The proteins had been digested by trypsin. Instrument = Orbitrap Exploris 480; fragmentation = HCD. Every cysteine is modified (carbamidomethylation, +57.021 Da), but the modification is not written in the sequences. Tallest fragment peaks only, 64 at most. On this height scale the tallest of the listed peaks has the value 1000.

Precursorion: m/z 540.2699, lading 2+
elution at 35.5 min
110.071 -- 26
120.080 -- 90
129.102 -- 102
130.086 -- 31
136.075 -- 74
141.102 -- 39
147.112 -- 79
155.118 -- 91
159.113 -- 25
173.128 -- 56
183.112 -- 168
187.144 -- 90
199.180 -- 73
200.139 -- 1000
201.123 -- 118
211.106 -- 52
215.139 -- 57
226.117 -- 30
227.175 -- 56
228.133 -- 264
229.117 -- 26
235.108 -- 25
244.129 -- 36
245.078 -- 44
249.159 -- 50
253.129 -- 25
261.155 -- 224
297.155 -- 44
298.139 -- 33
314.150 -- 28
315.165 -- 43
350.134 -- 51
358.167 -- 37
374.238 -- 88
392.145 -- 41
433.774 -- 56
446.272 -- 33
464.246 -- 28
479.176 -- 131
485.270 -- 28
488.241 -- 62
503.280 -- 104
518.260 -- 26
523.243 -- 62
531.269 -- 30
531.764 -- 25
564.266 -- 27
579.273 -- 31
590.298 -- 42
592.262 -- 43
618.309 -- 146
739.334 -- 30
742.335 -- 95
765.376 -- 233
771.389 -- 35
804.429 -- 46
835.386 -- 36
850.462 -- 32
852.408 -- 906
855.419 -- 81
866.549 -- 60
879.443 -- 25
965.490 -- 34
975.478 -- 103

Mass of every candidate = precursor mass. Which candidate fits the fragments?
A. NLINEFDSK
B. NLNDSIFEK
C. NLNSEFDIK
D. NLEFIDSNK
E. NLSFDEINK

Answer: E
The matched b and y ions number 5 for A, 4 for B, 4 for C, 5 for D and 10 for E.

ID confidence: 0.99
Peak annotations: 147.11 -> y(1) +K; 261.16 -> y(2) +N; 374.24 -> y(3) +I; 503.28 -> y(4) +E; 618.31 -> y(5) +D; 765.38 -> y(6) +F; 852.41 -> y(7) +S; 965.49 -> y(8) +L; 228.13 -> b(2) +NL; 315.17 -> b(3) +S; 129.10 -> y(1)-18; 130.09 -> y(1)-17; 244.13 -> y(2)-17; 485.27 -> y(4)-18; 835.39 -> y(7)-17; 211.11 -> b(2)-17; 297.16 -> b(3)-18; 298.14 -> b(3)-17; 200.14 -> a(2); 531.27 -> precursor-18(2+); 173.13 -> int. LS-28; 183.11 -> int. LS-18; 201.12 -> int. LS; 235.11 -> int. SF; 245.08 -> int. DE; 350.13 -> int. SFD; 392.15 -> int. FDE; 479.18 -> int. SFDE; 120.08 -> imm(F)